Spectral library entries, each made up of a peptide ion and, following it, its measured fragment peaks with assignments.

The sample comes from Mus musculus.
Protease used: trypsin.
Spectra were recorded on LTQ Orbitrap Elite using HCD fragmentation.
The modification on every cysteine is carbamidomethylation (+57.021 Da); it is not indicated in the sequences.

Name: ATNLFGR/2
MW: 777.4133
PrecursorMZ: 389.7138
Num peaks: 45
86.096 34 L/I immonium
86.101 5
87.055 11 N immonium
88.040 4
88.381 4
100.075 19
101.214 4
110.060 6
120.080 16 F immonium
127.086 13
129.065 8
129.102 18
130.086 8
136.075 8
145.097 47 a2
147.113 8
149.045 9
155.081 11 b2-18
157.133 24
158.092 6 y1-17
173.092 37 b2
175.118 23 y1
181.558 44
192.789 8
193.097 8
193.960 8
198.088 8 internal-TN-18
200.139 20
216.098 13 internal-TN
223.063 33
226.081 8
232.140 43 y2
238.988 7
269.126 11 b3-18
286.645 11
287.136 8 b3
288.201 8
299.062 19
379.209 90 y3
480.282 11
492.292 50 y4
589.310 21 y5-17
595.307 25
606.335 100 y5
707.382 9 y6
Reliability: confident, 99%

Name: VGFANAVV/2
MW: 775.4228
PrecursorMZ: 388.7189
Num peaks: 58
86.096 9
97.065 7
101.060 5
107.925 4
109.064 5
111.044 11
115.367 4
118.077 6
118.086 100 y1
120.080 17 F immonium
121.562 4
123.041 8
123.080 5
127.074 4
129.054 15
129.102 6 a2
143.118 7
147.066 7
149.045 14
157.098 8 b2
159.951 4
167.055 6
170.269 5
171.769 6
181.552 52
183.063 7
217.154 8 y2
223.063 43
225.043 8
227.057 6
257.126 9 internal-ANA
259.143 6
281.051 6
285.009 8
299.061 19
300.143 6
304.164 9 b3
311.171 9
339.167 15
355.071 16
359.053 6
359.173 8
396.187 16
404.189 8 internal-FANA
413.217 14
441.214 18
444.231 12
461.213 16
472.219 29 b5-17
489.243 18 b5
498.234 9
515.261 62
532.289 8 a6
543.257 38 b6-17
560.283 40 b6
614.334 8
677.970 7
711.996 8
Reliability: probable, 95%

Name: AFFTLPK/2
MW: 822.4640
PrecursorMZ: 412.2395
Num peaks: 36
97.797 2
100.187 2
114.227 3
120.080 65 F immonium
129.102 4 y1-18
134.524 3
147.112 5 y1
149.561 3
159.579 3
164.225 4
173.130 4
178.818 3
181.544 18
181.564 20
191.117 100 a2
219.112 20 b2
226.155 9 y2-18
242.077 4
244.165 68 y2
249.125 6 internal-FT
251.102 5
267.149 6
275.678 5
277.392 5
344.199 5
356.518 4
357.249 10 y3
429.324 4
458.299 17 y4
518.357 5
587.356 7 y5-18
605.366 62 y5
719.370 4
752.437 9 y6
762.068 6
817.475 5
Reliability: confident, 99%